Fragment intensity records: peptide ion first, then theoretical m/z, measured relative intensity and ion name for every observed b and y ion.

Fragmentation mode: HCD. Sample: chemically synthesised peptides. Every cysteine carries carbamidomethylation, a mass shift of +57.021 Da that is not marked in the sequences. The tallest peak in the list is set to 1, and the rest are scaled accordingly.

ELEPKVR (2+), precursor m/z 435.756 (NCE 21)
[175.119,0.06] (y1)
[243.134,0.28] (b2)
[250.171,0.29] (y4^2+)
[274.187,0.04] (y2)
[314.692,0.10] (y5^2+)
[371.235,0.19] (y6^2+)
[372.177,0.12] (b3)
[402.282,0.03] (y3)
[499.335,1.00] (y4)
[628.378,0.39] (y5)
[696.393,0.02] (b6)
[741.462,0.01] (y6)

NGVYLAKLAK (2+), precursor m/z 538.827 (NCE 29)
[136.074,0.07] (immonium Y)
[147.113,0.12] (y1)
[172.072,0.46] (b2)
[218.150,0.04] (y2)
[271.140,0.64] (b3)
[331.234,0.05] (y3)
[403.760,0.15] (y7^2+)
[459.329,0.07] (y4)
[481.805,0.16] (y9^2+)
[643.450,0.26] (y6)
[806.513,1.00] (y7)
[905.582,0.06] (y8)

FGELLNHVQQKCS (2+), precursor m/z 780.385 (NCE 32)
[205.097,0.47] (b2)
[266.081,0.89] (y2)
[334.140,1.00] (b3)
[394.175,0.66] (y3)
[447.224,0.39] (b4)
[522.234,0.18] (y4)
[560.308,0.07] (b5)
[613.819,0.20] (y10^2+)
[647.849,0.15] (b11^2+)
[650.293,0.08] (y5)
[674.351,0.04] (b6)
[706.851,0.08] (y12^2+)
[727.864,0.47] (b12^2+)
[749.361,0.16] (y6)
[811.410,0.51] (b7)
[886.420,0.35] (y7)
[910.478,0.58] (b8)
[1000.463,0.47] (y8)
[1038.537,0.59] (b9)
[1113.547,0.25] (y9)
[1166.595,0.55] (b10)
[1226.631,0.15] (y10)
[1294.690,0.17] (b11)

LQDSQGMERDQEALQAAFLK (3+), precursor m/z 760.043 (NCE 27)
[147.113,0.06] (y1)
[242.150,0.37] (b2)
[260.197,0.06] (y2)
[357.177,0.11] (b3)
[395.745,0.01] (y7^2+)
[407.265,0.06] (y3)
[444.209,0.04] (b4)
[478.302,0.04] (y4)
[523.240,0.01] (b9^2+)
[549.340,0.06] (y5)
[572.267,0.02] (b5)
[580.754,0.01] (b10^2+)
[644.783,0.02] (b11^2+)
[677.398,0.07] (y6)
[695.378,0.04] (y12^2+)
[709.304,0.03] (b12^2+)
[744.823,0.04] (b13^2+)
[759.899,0.15] (y13^2+)
[790.482,0.05] (y7)
[801.365,0.01] (b14^2+)
[825.419,0.06] (y14^2+)
[853.930,0.32] (y15^2+)
[861.519,0.06] (y8)
[889.372,0.02] (b8)
[900.913,0.02] (b16^2+)
[917.959,0.11] (y16^2+)
[936.431,0.02] (b17^2+)
[961.475,0.26] (y17^2+)
[990.562,0.03] (y9)
[1009.965,0.05] (b18^2+)
[1018.989,1.00] (y18^2+)
[1066.507,0.02] (b19^2+)
[1083.018,0.06] (y19^2+)
[1118.620,0.02] (y10)
[1233.647,0.01] (y11)
[1488.638,0.01] (b13)

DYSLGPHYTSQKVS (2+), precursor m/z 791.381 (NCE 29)
[106.050,0.01] (y1)
[205.118,0.09] (y2)
[279.098,0.25] (b2)
[333.213,0.16] (y3)
[366.130,0.35] (b3)
[461.272,0.02] (y4)
[479.214,0.02] (b4)
[523.767,0.04] (y9^2+)
[536.235,0.07] (b5)
[548.304,0.05] (y5)
[552.278,0.08] (y10^2+)
[608.820,0.07] (y11^2+)
[625.278,0.03] (b11^2+)
[649.352,0.05] (y6)
[652.336,0.12] (y12^2+)
[689.325,0.15] (b12^2+)
[733.867,0.10] (y13^2+)
[738.859,1.00] (b13^2+)
[770.347,0.12] (b7)
[812.415,0.06] (y7)
[933.410,0.11] (b8)
[949.474,0.04] (y8)
[1034.458,0.11] (b9)
[1046.526,0.12] (y9)
[1103.548,0.20] (y10)
[1121.490,0.11] (b10)
[1216.632,0.02] (y11)
[1249.548,0.34] (b11)
[1303.664,0.04] (y12)
[1377.643,0.05] (b12)

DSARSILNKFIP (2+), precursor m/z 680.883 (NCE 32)
[116.071,0.15] (y1)
[203.066,0.01] (b2)
[229.155,0.10] (y2)
[315.664,0.01] (b6^2+)
[372.206,0.01] (b7^2+)
[429.227,0.01] (b8^2+)
[430.204,0.03] (b4)
[493.275,0.13] (b9^2+)
[504.318,0.01] (y4)
[517.237,0.02] (b5)
[566.809,1.00] (b10^2+)
[623.351,0.64] (b11^2+)
[630.321,0.12] (b6)
[743.405,0.22] (b7)
[857.448,0.24] (b8)
[985.543,0.19] (b9)
[1132.611,0.07] (b10)
[1245.695,0.02] (b11)

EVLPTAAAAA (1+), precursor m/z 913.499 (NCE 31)
[161.092,0.05] (y2)
[229.118,0.60] (b2)
[232.129,0.05] (y3)
[303.166,0.02] (y4)
[342.202,0.22] (b3)
[374.203,0.07] (y5)
[439.255,0.10] (b4)
[540.303,0.06] (b5)
[572.304,1.00] (y7)
[611.340,0.19] (b6)
[682.377,0.27] (b7)
[685.388,0.12] (y8)
[753.414,0.24] (b8)
[824.451,0.07] (b9)

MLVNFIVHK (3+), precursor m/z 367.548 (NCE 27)
[142.589,0.01] (y2^2+)
[147.113,0.14] (y1)
[192.124,0.03] (y3^2+)
[245.132,0.40] (b2)
[248.666,0.04] (y4^2+)
[284.172,0.81] (y2)
[322.200,0.05] (y5^2+)
[344.200,0.12] (b3)
[379.221,0.16] (y6^2+)
[383.240,1.00] (y3)
[428.756,0.21] (y7^2+)
[458.243,0.17] (b4)
[485.298,0.11] (y8^2+)
[496.324,0.40] (y4)
[605.312,0.13] (b5)
[643.393,0.45] (y5)
[757.436,0.99] (y6)
[856.504,0.15] (y7)

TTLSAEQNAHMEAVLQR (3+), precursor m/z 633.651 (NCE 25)
[175.119,0.05] (y1)
[203.103,0.25] (b2)
[416.262,0.02] (y3)
[474.256,0.03] (b5)
[492.258,0.03] (y8^2+)
[584.798,0.04] (y10^2+)
[586.367,0.05] (y5)
[648.828,0.08] (y11^2+)
[713.349,0.21] (y12^2+)
[715.410,0.03] (y6)
[748.867,0.39] (y13^2+)
[792.383,1.00] (y14^2+)
[846.450,0.03] (y7)
[848.925,0.84] (y15^2+)
[862.917,0.02] (b16^2+)
[899.449,0.04] (y16^2+)
[983.509,0.03] (y8)

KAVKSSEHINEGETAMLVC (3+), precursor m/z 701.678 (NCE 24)
[179.048,0.71] (y1)
[278.117,0.35] (y2)
[299.208,0.01] (b3)
[391.201,0.05] (y3)
[427.303,0.01] (b4)
[490.780,0.01] (b9^2+)
[593.279,0.01] (y5)
[612.323,0.01] (b11^2+)
[705.355,0.02] (b13^2+)
[730.409,0.01] (b7)
[755.878,0.03] (b14^2+)
[791.397,0.34] (b15^2+)
[856.917,0.75] (b16^2+)
[913.459,1.00] (b17^2+)
[962.993,0.74] (b18^2+)
[980.552,0.01] (b9)

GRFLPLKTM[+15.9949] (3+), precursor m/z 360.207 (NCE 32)
[166.053,0.16] (y1)
[214.130,1.00] (b2)
[267.101,0.41] (y2)
[303.170,0.15] (y5^2+)
[361.198,0.77] (b3)
[395.196,0.40] (y3)
[474.282,0.50] (b4)
[508.280,0.31] (y4)
[605.333,0.22] (y5)

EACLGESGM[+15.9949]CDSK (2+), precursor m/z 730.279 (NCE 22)
[234.145,0.06] (y2)
[361.118,0.21] (b3)
[474.202,0.10] (b4)
[509.202,0.07] (y4)
[531.223,0.09] (b5)
[550.223,0.08] (y10^2+)
[630.239,0.50] (y11^2+)
[713.259,0.22] (y6)
[800.291,0.53] (y7)
[929.334,0.20] (y8)
[986.355,1.00] (y9)
[1099.439,0.27] (y10)

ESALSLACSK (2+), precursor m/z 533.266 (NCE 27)
[147.113,0.01] (y1)
[217.082,0.06] (b2)
[234.145,0.05] (y2)
[288.119,0.15] (b3)
[289.652,0.01] (y5^2+)
[333.168,0.01] (y6^2+)
[389.710,0.05] (y7^2+)
[394.175,0.12] (y3)
[401.203,0.03] (b4)
[425.229,0.01] (y8^2+)
[465.213,0.34] (y4)
[468.745,0.01] (y9^2+)
[488.235,0.01] (b5)
[578.297,0.33] (y5)
[601.319,0.01] (b6)
[665.329,1.00] (y6)
[672.356,0.01] (b7)
[778.413,0.20] (y7)
[849.450,0.15] (y8)
[936.482,0.02] (y9)

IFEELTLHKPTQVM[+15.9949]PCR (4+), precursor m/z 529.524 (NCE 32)
[175.119,0.44] (y1)
[216.605,0.07] (y3^2+)
[261.160,0.38] (b2)
[290.123,0.04] (y4^2+)
[339.657,0.06] (y5^2+)
[390.202,0.06] (b3)
[432.202,1.00] (y3)
[495.255,0.08] (y12^3+)
[502.736,0.12] (y8^2+)
[519.245,0.12] (b4)
[532.950,0.12] (y13^3+)
[566.784,0.31] (y9^2+)
[575.964,0.11] (y14^3+)
[579.238,0.34] (y4)
[594.315,0.06] (b15^3+)
[618.978,0.22] (y15^3+)
[632.329,0.10] (b5)
[635.313,0.49] (y10^2+)
[668.001,0.50] (y16^3+)
[678.306,0.22] (y5)
[691.855,0.26] (y11^2+)
[742.379,0.53] (y12^2+)
[798.921,0.27] (y13^2+)
[806.365,0.05] (y6)
[842.442,0.05] (b14^2+)
[863.442,0.39] (y14^2+)
[907.412,0.04] (y7)
[927.964,0.07] (y15^2+)
[1004.465,0.64] (y8)